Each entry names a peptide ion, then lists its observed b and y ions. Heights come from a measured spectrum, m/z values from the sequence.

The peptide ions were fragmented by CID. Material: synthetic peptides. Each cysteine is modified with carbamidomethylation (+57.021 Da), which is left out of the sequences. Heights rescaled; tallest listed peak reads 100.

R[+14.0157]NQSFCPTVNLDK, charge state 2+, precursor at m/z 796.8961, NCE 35
262.140 18 y2
285.167 2 b2
375.224 18 y3
393.721 3 y7²⁺
404.182 4 b6²⁺
413.226 3 b3
452.708 2 b7²⁺
489.267 56 y4
500.258 5 b4
503.232 9 b8²⁺
552.766 3 b9²⁺
588.335 20 y5
590.787 2 y10²⁺
609.788 5 b10²⁺
647.326 45 b5
666.330 32 b11²⁺
689.383 9 y6
711.838 3 y12²⁺
723.843 10 b12²⁺
786.436 43 y7
807.357 68 b6
904.409 1 b7
946.466 14 y8
1005.457 27 b8
1093.535 3 y9
1104.526 100 b9
1180.567 6 y10
1218.568 43 b10
1331.652 36 b11
1422.668 5 y12
1446.679 56 b12

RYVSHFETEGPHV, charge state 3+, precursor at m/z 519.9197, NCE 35
253.640 4 b4²⁺
255.145 11 y2
320.172 4 b2
322.169 73 b5²⁺
352.198 9 y3
384.680 4 y7²⁺
395.703 53 b6²⁺
409.219 31 y4
419.240 11 b3
458.214 29 y8²⁺
460.225 93 b7²⁺
506.272 60 b4
510.749 84 b8²⁺
526.743 2 y9²⁺
538.262 9 y5
570.259 13 y10²⁺
575.270 31 b9²⁺
603.781 78 b10²⁺
619.794 11 y11²⁺
639.310 89 y6
643.331 100 b5
652.307 51 b11²⁺
701.325 16 y12²⁺
720.836 56 b12²⁺
768.352 56 y7
790.399 7 b6
915.421 31 y8
919.442 4 b7

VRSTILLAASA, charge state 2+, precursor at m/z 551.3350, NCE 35
177.087 5 y2
248.124 4 y3
319.161 5 y4
343.209 1 b3
392.258 2 b7²⁺
427.777 22 b8²⁺
432.245 3 y5
444.257 2 b4
463.295 41 b9²⁺
501.801 2 y10²⁺
506.811 100 b10²⁺
545.329 2 y6
658.413 2 y7
670.425 5 b6
783.509 17 b7
854.546 13 b8
925.583 17 b9

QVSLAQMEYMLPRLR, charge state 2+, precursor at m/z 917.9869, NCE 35
288.203 8 y2
315.166 2 b3
428.250 2 b4
444.304 3 y3
474.776 15 y7²⁺
499.287 15 b5
539.297 4 y8²⁺
541.357 47 y4
604.818 7 y9²⁺
627.346 4 b6
654.441 24 y5
668.847 15 y10²⁺
704.365 29 y11²⁺
758.387 4 b7
760.907 15 y12²⁺
774.389 10 b13²⁺
785.481 27 y6
804.423 70 y13²⁺
830.931 18 b14²⁺
853.958 21 y14²⁺
887.429 46 b8
948.545 100 y7
1050.492 9 b9
1077.587 20 y8
1181.533 7 b10
1208.628 27 y9
1294.617 10 b11
1336.686 18 y10
1391.670 16 b12
1407.724 15 y11
1520.808 2 y12
1547.771 21 b13
1607.840 9 y13
1660.855 41 b14

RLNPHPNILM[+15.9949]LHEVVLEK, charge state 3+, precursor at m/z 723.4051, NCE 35
244.658 4 y4²⁺
276.155 7 y2
358.204 4 b6²⁺
384.235 7 b3
389.239 18 y3
415.225 32 b7²⁺
427.243 4 y7²⁺
471.767 46 b8²⁺
481.288 7 b4
483.785 7 y8²⁺
488.308 14 y4
528.309 32 b9²⁺
557.302 11 y9²⁺
587.376 21 y5
601.827 43 b10²⁺
613.844 14 y10²⁺
618.347 89 b5
658.369 39 b11²⁺
670.386 18 y11²⁺
715.400 100 b6
716.419 14 y6
775.934 79 y13²⁺
791.420 36 b13²⁺
829.443 11 b7
840.954 46 b14²⁺
844.464 7 y14²⁺
853.478 32 y7
890.488 50 b15²⁺
892.990 11 y15²⁺
942.527 18 b8
947.030 29 b16²⁺
950.011 7 y16²⁺
966.562 39 y8
1006.554 4 y17²⁺
1011.551 61 b17²⁺
1055.611 18 b9
1113.597 18 y9
1202.646 7 b10
1226.681 11 y10
1315.730 4 b11

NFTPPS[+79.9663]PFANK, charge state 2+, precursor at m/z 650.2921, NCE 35
261.156 3 y2
262.119 35 b2
288.661 7 y5²⁺
332.193 2 y3
363.166 34 b3
372.160 2 y6²⁺
420.686 5 y7²⁺
460.219 4 b4
469.213 15 y8²⁺
479.261 2 y4
519.736 19 y9²⁺
557.272 38 b5
576.314 8 y5
593.271 8 y10²⁺
743.312 3 y6
821.323 5 b7
840.365 7 y7
937.418 100 y8
968.391 3 b8
1038.466 24 y9
1039.428 11 b9
1153.471 3 b10

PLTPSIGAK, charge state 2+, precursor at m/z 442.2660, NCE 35
147.113 2 y1
211.144 33 b2
275.171 2 y3
286.674 2 y6²⁺
312.192 25 b3
337.198 2 y7²⁺
388.255 2 y4
393.740 2 y8²⁺
409.245 3 b4
475.287 3 y5
496.277 2 b5
572.340 49 y6
673.388 100 y7
737.419 2 b8
786.472 10 y8

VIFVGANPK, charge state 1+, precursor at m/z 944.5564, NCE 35
358.208 38 y3
360.228 27 b3
429.246 22 y4
459.297 14 b4
486.267 61 y5
516.318 11 b5
585.336 100 y6
587.355 36 b6
701.398 59 b7
732.404 87 y7
798.451 6 b8
845.488 5 y8

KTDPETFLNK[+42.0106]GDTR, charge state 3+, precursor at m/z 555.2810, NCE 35
175.119 1 y1
276.167 21 y2
309.664 5 y5²⁺
336.664 2 b6²⁺
345.177 5 b3
366.685 18 y6²⁺
391.194 7 y3
410.198 4 b7²⁺
423.227 18 y7²⁺
448.215 68 y4
466.740 27 b8²⁺
496.762 10 y8²⁺
523.761 15 b9²⁺
547.285 3 y9²⁺
571.272 5 b5
608.814 100 b10²⁺
618.321 18 y5
637.325 6 b11²⁺
660.333 6 y11²⁺
672.320 12 b6
694.838 19 b12²⁺
717.847 2 y12²⁺
732.363 45 y6
745.362 6 b13²⁺
768.370 2 y13²⁺
819.388 36 b7
845.448 9 y7
932.472 14 b8
992.516 1 y8
1046.515 3 b9